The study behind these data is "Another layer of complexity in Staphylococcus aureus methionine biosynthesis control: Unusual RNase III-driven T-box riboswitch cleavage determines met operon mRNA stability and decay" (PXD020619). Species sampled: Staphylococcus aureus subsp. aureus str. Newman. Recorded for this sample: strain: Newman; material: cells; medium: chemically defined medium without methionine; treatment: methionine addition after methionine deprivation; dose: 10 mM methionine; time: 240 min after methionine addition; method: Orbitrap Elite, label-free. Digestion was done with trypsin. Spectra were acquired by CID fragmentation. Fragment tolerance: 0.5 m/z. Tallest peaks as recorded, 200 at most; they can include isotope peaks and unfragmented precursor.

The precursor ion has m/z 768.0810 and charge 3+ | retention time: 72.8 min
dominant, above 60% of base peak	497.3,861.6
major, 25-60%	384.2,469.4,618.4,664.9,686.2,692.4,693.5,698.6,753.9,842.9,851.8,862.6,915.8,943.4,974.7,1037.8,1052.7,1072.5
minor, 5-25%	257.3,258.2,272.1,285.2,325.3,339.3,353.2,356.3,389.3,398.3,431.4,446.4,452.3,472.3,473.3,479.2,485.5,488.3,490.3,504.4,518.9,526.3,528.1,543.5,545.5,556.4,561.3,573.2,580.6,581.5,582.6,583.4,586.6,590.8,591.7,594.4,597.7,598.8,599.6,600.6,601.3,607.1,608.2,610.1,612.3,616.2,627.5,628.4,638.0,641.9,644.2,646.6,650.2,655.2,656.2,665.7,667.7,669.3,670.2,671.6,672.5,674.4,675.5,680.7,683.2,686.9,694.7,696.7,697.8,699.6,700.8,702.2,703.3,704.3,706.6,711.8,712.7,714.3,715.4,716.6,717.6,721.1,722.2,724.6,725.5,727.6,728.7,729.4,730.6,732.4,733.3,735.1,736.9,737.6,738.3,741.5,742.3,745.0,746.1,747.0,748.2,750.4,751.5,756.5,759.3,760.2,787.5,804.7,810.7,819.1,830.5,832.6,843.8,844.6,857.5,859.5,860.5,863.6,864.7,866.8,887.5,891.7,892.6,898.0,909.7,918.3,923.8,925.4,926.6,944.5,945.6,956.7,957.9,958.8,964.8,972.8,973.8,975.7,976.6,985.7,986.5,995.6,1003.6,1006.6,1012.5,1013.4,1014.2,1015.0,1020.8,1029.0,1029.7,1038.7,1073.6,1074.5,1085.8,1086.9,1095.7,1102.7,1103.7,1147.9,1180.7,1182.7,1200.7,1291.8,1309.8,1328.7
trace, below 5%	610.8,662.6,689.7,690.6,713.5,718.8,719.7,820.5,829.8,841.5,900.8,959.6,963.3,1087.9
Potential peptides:
1. LDEDKQTIEQQIYVNPLKK (99%)
Chemical formula: C102H168N26O34 | Calculated monoisotopic mass: 2301.2216 Da | Precursor mass error: -0.2 ppm | Measured neutral mass: 2301.221 Da
Labelled peaks: y7 at 861.6 | y8 at 974.7 | y7 isotope at 862.6 | y17 3+ at 692.4 | b8 at 943.4 | b11 2+ at 664.9 | y14 2+ at 851.8 | y17 2+ at 1037.8 | y15 2+ at 915.8 | y6 at 698.6 | b9 at 1072.5 | b7 at 830.5 | y8 isotope at 975.7 | y9 at 1102.7 | b6 at 729.4 | y4 at 485.5 | y5 at 599.6 | b9 isotope at 1073.6 | b8 isotope at 944.5 | b5 at 601.3 | y6 isotope at 699.6 | y9 isotope at 1103.7 | y10 2+ at 616.2 | b10 at 1200.7 | b15 2+ at 909.7 | b4 at 473.3 | b11 at 1328.7